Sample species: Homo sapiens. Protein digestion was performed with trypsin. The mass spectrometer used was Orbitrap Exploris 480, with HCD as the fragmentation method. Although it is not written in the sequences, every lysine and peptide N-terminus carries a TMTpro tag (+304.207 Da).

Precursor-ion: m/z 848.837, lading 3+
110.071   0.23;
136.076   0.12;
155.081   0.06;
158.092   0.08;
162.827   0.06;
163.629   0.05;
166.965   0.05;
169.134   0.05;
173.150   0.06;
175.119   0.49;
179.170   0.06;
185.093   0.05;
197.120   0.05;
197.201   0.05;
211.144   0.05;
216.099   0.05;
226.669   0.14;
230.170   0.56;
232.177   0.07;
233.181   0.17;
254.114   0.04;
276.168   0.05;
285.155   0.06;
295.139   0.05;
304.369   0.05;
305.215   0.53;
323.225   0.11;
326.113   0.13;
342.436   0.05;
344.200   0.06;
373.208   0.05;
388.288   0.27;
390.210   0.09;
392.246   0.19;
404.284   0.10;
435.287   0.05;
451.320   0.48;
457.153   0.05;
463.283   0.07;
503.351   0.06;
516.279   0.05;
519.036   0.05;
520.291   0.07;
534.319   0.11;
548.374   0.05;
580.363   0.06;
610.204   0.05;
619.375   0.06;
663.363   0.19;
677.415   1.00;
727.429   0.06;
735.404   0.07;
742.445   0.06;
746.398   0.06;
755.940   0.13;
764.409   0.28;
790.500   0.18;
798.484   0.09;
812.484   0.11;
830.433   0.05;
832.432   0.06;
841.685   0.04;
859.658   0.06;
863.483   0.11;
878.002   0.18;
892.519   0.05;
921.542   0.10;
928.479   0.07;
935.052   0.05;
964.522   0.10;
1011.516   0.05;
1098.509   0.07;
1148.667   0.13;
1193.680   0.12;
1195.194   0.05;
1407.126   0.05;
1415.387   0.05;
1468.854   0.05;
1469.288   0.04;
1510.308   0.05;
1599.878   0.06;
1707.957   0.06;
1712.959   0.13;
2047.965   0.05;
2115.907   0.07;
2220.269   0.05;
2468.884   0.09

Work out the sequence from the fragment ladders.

Converting the precursor at m/z 848.837 (3+) to neutral mass gives 2543.489 Da.

y ions in order from the C-terminus, measured from water plus a proton (19.018):
y1 451.320: +432.302 = K(+304.21)
y2 580.363: +129.043 = E
y3 677.415: +97.052 = P
y4 790.500: +113.085 = L/I
y5 921.542: +131.042 = M
y(n) 1148.667: +227.125 = perhaps A + R, or L/I + N, or Q + V (order unknown)
MH+ minus the last y ion: 1395.83 = a gap (residues unknown)

From the N-terminus, the b series, with one proton (1.007) as its origin:
b1 392.246: +391.239 = S with the terminal +304.21
b2 463.283: +71.037 = A
b3 534.319: +71.036 = A
b4 663.363: +129.044 = E
b5 764.409: +101.046 = T
b6 863.483: +99.074 = V
b7 964.522: +101.039 = T

Between the cleavages of b 964.522 and y 1148.667, by the precursor mass: 432.31 = K(+304.21)

Putting the steps together: SAAETVTK<227.125>MLPEK. This is not a full sequence. Read L as L or I.

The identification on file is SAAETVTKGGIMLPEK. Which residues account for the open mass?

The gap of 227.125 is GGI, calculated 227.127.
Total: 2543.481 Da calculated, 2543.489 Da from the precursor.

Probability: 99%
Fragment annotation:
677.415 y3
305.215 whole tag
451.320 y1
764.409 b5
663.363 b4
392.246 b1
790.500 y4
878.002 b12²⁺
755.940 b10²⁺
1148.667 y8
863.483 b6
812.484 b11²⁺
534.319 b3
964.522 b7
921.542 y5
463.283 b2
580.363 y2
727.429 b9²⁺
746.398 b5-H2O
435.287 a2